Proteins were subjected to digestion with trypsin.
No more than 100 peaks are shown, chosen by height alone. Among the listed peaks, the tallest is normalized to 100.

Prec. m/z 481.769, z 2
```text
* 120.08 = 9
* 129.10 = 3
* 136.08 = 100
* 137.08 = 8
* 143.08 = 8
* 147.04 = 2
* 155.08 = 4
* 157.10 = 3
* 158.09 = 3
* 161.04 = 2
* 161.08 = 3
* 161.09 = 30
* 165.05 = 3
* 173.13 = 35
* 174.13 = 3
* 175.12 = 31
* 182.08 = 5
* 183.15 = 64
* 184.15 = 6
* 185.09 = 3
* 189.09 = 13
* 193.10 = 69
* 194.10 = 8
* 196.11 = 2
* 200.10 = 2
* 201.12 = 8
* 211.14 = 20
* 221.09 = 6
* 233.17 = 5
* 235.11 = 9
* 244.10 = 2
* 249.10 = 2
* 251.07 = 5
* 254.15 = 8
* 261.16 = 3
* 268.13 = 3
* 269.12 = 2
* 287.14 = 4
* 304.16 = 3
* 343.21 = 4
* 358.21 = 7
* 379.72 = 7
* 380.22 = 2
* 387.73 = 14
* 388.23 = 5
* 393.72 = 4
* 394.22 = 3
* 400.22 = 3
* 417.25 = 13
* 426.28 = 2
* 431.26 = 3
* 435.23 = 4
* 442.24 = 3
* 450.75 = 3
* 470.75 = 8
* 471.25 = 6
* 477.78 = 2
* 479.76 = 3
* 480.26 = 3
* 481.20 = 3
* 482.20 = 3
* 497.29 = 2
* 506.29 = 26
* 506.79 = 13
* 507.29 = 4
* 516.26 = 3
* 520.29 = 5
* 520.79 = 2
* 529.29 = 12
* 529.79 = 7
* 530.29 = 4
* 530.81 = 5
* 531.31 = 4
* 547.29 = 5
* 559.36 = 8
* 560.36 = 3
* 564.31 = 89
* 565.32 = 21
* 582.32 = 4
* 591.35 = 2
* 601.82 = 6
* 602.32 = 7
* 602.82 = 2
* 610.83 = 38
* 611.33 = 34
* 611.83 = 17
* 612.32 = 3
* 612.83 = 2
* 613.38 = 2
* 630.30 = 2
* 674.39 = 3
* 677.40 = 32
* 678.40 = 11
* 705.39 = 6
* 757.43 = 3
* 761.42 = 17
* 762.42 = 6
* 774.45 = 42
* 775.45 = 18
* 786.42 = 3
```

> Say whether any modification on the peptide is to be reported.
No, none.

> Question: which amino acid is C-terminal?
Arginine [R].

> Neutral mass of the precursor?
The m/z less the proton mass (1.00728), all multiplied by 2, is 961.523 Da.

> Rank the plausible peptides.
TSPIFLER [very high, 99%]

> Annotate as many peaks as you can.
immonium F at 120.08; y1-NH3+ at 158.09; a2+ at 161.09; y1+ at 175.12; b2+ at 189.09; b3-H2O+ at 268.13; y2-NH3+ at 287.14; y2+ at 304.16; internal PIF at 358.21; y6++ at 387.73; y6++ iso1 at 388.23; y3-NH3+ at 400.22; y3+ at 417.25; y4-NH3+ at 547.29; y4+ at 564.31; y4+ iso1 at 565.32; y5+ at 677.40; y5+ iso1 at 678.40; y6-NH3+ at 757.43; y6+ at 774.45; y6+ iso1 at 775.45

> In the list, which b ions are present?
b2.

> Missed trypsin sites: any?
No site was missed.

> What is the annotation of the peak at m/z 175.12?
m/z 175.12 = y1+; the last residue (R), charge 1+.

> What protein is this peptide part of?
Transcription termination/antitermination protein NusA (nusA, A0A918PVS2, Echinicola pacifica), residues 204 to 211.